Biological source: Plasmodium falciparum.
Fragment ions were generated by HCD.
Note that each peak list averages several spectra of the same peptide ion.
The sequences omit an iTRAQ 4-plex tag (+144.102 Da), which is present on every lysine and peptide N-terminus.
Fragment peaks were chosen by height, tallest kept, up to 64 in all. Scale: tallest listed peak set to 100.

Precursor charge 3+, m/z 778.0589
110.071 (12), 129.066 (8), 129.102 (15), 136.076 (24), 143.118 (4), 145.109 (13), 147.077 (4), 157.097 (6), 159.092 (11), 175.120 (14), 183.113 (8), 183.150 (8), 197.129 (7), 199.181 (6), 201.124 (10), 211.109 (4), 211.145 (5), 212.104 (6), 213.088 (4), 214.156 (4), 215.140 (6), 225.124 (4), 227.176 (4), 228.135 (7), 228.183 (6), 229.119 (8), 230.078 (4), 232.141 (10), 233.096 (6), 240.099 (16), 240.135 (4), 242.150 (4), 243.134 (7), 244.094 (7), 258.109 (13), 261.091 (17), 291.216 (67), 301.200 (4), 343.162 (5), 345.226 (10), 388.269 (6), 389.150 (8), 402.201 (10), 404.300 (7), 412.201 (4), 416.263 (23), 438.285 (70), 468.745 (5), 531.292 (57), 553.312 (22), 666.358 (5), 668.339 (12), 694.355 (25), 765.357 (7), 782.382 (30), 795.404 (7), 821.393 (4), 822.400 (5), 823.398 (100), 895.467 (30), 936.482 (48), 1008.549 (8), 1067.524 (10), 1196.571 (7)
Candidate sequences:
1) SLADYEIMEQILNDDFK, probability 99%
Modified residues: only the fixed ones
Chemical formula: C98[13C]6H162N22[15N]2O34S
Theoretical neutral mass: 2331.1548 Da
Bonds covered: 16 of 16
Species: Plasmodium falciparum
Order taken from the database: none
Assigned peaks: immonium Y 136.076, whole tag 145.109, int IL-CO 199.181, int QI-CO 214.156, int EI-CO 215.140, int EI-H2O 225.124, int IL 227.176, int LN 228.135, int ND 230.078, b1 232.141, int ME-CO 233.096, int EQ-H2O 240.099, int QI 242.150, int EI 243.134, int EQ 258.109, int ME 261.091, y1 291.216, int LND 343.162, b2 345.226, a3 388.269, int MEQ 389.150, b3 416.263, y2 438.285, b4 531.292, y3 553.312, a5 666.358, y4 668.339, b5 694.355, y5-NH3 765.357, y5 782.382, a6 795.404, b6 823.398, y6 895.467, b7 936.482, y7 1008.549, b8 1067.524, b9 1196.571